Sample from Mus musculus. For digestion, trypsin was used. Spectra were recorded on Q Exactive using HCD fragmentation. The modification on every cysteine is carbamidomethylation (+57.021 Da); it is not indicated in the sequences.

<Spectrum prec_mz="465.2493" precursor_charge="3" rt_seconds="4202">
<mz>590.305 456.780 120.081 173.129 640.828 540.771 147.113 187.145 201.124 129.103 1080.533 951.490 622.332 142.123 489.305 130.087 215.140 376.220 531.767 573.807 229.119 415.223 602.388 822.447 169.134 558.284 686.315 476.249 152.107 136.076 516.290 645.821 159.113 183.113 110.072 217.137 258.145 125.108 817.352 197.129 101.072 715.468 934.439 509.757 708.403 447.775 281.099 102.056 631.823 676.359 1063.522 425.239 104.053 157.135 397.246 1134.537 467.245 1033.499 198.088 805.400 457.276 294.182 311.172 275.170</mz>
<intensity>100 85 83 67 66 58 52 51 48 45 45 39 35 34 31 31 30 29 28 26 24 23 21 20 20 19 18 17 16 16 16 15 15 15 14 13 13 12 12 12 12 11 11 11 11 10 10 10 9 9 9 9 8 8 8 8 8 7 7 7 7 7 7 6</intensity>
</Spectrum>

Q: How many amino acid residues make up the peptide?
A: Number of residues: 11.

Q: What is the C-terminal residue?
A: Lysine [K].

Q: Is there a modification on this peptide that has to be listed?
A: No, there is none to report.

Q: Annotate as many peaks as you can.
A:
- 102.056: imm(E)
- 129.103: y1-H2O
- 130.087: y1-NH3
- 136.076: imm(Y)
- 147.113: y1
- 173.129: int TV-CO
- 183.113: int TV-H2O
- 187.145: a2
- 197.129: b2-H2O
- 201.124: int TV
- 215.140: b2
- 229.119: int VE
- 258.145: y2-H2O
- 425.239: b4-H2O
- 467.245: y7-H2O^2
- 476.249: y7^2
- 531.767: y8-H2O^2
- 540.771: y8^2
- 590.305: y9^2
- 631.823: y10-H2O^2
- 640.828: y10^2
- 708.403: y5
- 822.447: y6
- 951.490: y7
- 1080.533: y8

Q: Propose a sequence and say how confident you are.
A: LTVEENYRLEK
Certainty: very high
Probably co-isolated: QSLLLTQK/2 at m/z 465.78, with y2 275.170, y3 376.220, y4 489.305, y5 602.388, y6 715.468